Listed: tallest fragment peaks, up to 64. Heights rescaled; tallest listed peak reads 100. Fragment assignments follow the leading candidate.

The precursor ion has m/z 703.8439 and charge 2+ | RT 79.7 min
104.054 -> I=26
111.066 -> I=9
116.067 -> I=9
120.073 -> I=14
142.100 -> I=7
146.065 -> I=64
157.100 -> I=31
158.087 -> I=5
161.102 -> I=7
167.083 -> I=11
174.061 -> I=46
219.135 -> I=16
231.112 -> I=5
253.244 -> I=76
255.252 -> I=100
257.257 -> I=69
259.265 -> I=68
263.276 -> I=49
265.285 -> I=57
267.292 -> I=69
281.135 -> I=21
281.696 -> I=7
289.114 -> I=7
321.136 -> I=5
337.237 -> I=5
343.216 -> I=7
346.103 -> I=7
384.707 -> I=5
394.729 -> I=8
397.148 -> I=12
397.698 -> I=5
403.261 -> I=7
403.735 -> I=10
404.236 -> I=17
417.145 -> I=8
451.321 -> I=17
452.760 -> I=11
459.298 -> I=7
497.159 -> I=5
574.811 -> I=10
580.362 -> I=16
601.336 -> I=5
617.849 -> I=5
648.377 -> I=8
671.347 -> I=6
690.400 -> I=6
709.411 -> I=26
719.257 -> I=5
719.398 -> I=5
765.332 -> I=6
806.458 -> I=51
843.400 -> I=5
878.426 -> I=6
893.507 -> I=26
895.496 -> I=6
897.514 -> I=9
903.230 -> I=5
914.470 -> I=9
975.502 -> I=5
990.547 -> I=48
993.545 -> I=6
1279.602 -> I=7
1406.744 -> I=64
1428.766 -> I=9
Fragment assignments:
y(1) +K[+304.2071]	451.321
y(2) +E	580.362
y(3) +E	709.411
y(4) +P	806.458
y(5) +S	893.507
y(6) +P	990.547
b(1) +[+42.0106]-M	174.061
b(3) +GD	346.103
b(4) +A	417.145
a(1)	146.065
imm. M	104.054
Call: [+42.0106]-MGDAPSPEEK[+304.2071] (almost certain, 99%)
Calculated monoisotopic mass: 1405.6720 Da; Precursor error: +0.9 ppm; Cleavages seen: 8 of 9; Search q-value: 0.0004; Neutral mass: 1405.673 Da; Order taken from the database: G2-D3

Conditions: Organism(s): Cricetulus griseus. Recorded for this sample: run type: fraction series; strain: CHO-K1 GS; material: cells; extract: tryptic peptides, high pH reversed-phase fraction; fraction: fraction 1. Digestion protease: trypsin. Measurements were performed with timsTOF Pro as the instrument.